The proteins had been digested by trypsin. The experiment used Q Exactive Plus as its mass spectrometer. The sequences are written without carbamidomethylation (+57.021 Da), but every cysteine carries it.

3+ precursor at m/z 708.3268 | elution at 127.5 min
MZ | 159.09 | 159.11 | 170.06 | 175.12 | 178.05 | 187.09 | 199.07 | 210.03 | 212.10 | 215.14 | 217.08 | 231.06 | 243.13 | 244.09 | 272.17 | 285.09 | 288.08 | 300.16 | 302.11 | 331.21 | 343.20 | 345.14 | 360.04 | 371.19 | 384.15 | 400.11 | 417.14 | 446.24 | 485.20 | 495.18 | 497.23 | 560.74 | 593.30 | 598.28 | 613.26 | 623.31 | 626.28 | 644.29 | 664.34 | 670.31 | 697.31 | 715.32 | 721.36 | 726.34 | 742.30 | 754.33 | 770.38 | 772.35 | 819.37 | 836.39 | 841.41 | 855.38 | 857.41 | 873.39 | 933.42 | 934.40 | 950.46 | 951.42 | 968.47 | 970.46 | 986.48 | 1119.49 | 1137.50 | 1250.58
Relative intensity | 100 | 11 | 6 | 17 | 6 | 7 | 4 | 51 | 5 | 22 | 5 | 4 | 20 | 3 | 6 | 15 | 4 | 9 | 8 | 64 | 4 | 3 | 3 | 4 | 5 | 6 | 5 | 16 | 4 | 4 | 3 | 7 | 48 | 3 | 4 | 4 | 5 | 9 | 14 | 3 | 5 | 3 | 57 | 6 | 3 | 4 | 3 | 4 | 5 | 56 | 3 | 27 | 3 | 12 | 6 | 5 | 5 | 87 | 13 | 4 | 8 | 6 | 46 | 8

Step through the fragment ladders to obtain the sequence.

The precursor's neutral mass is 2121.959 Da, given m/z 708.3268 and charge 3+.

The y series is read from the C-terminus and starts from water plus a proton (19.018):
y1 175.12: +156.10 = R
y? 331.21: +156.09 = maybe R, or G + V; order not shown
y? 446.24: +115.03 = D
y? 593.30: +147.06 = F
y? 664.34: +71.04 = A
y? 721.36: +57.02 = G
y? 836.39: +115.03 = D
y? 951.42: +115.03 = D
y? 1137.50: +186.08 = W
y? 1250.58: +113.08 = L/I
Gap between the last y ion and the whole peptide (MH+): 872.39 = an unread stretch

b series, read from the N-terminus, beginning at a proton (1.007):
b2 243.13: +242.12 = maybe E + L/I, or K + N; order not shown
b3 300.16: +57.03 = G
b4 371.19: +71.03 = A
b? 644.29: +273.10 = maybe C(+57.02) + L/I, or S + W; order not shown
b? 715.32: +71.03 = A
b? 772.35: +57.03 = G
b? 873.39: +101.04 = T
b? 986.48: +113.09 = L/I

From these steps alone: {242.12}GA{273.10}AGTLWDDGAFD{156.09}R. Any L could be I.

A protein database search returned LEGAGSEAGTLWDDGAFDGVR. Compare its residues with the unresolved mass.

The gap of 242.12 is LE, calculated 242.127.
The gap of 273.10 is GSE, calculated 273.096.
The gap of 156.09 is GV, calculated 156.090.
Its calculated mass is 2121.960 Da, and the precursor gives 2121.959.

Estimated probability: 0.99
Fragment ions: 159.09 Imm-W; 175.12 y(1); 199.07 internal-SE-H2O; 215.14 a(2); 217.08 internal-SE; 231.06 internal-DD; 243.13 b(2); 244.09 internal-DGA; 288.08 internal-DDG; 300.16 b(3); 302.11 internal-WD; 331.21 y(3); 343.20 a(4); 345.14 internal-AGSE; 371.19 b(4); 417.14 internal-WDD; 446.24 y(4); 497.23 b(6)-H2O; 560.74 y(10)-NH3^2; 593.30 y(5); 626.28 b(7)-H2O; 644.29 b(7); 664.34 y(6); 697.31 b(8)-H2O; 715.32 b(8); 721.36 y(7); 754.33 b(9)-H2O; 772.35 b(9); 836.39 y(8); 855.38 b(10)-H2O; 873.39 b(10); 951.42 y(9); 968.47 b(11)-H2O; 986.48 b(11); 1119.49 y(10)-H2O; 1137.50 y(10); 1250.58 y(11)